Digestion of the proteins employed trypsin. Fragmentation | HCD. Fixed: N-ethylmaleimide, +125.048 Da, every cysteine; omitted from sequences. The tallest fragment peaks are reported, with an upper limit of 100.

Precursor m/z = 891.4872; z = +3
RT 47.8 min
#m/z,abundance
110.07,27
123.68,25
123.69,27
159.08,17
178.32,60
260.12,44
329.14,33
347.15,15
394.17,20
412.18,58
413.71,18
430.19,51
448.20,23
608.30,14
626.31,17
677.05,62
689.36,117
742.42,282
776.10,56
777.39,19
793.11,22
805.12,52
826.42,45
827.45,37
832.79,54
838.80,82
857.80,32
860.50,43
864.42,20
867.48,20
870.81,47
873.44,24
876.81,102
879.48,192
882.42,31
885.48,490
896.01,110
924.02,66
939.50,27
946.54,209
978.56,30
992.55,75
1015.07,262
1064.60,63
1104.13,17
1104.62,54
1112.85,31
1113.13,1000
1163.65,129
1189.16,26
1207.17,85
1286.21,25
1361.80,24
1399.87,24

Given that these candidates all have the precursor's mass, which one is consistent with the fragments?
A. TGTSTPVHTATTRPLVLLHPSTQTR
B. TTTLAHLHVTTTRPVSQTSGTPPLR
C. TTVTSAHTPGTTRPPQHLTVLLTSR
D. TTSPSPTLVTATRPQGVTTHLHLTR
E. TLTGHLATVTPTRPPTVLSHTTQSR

The answer is TGTSTPVHTATTRPLVLLHPSTQTR, option A. Matched b and y ions stand at 22 for A, 1 for B, 3 for C, 2 for D and 2 for E.

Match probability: 99%
Peak identities: [(110.07, "Imm-H"), (159.08, "b2"), (260.12, "b3"), (329.14, "b4-18"), (347.15, "b4"), (413.71, "y7(2+)"), (430.19, "b5-18"), (448.20, "b5"), (626.31, "b7-18"), (689.36, "y6"), (805.12, "y22(3+)"), (826.42, "y7"), (838.80, "y23(3+)"), (857.80, "y24(3+)"), (860.50, "y15(2+)"), (864.42, "b9-18"), (867.48, "b17(2+)"), (882.42, "b9"), (885.48, "precursor-18(3+)"), (896.01, "y16(2+)"), (924.02, "b18(2+)"), (939.50, "y8"), (946.54, "y17(2+)"), (992.55, "b19(2+)"), (1015.07, "y18(2+)"), (1064.60, "y19(2+)"), (1104.13, "y20-18(2+)"), (1104.62, "y20-17(2+)"), (1113.13, "y20(2+)"), (1163.65, "y21(2+)"), (1207.17, "y22(2+)"), (1286.21, "y24(2+)"), (1361.80, "y12")]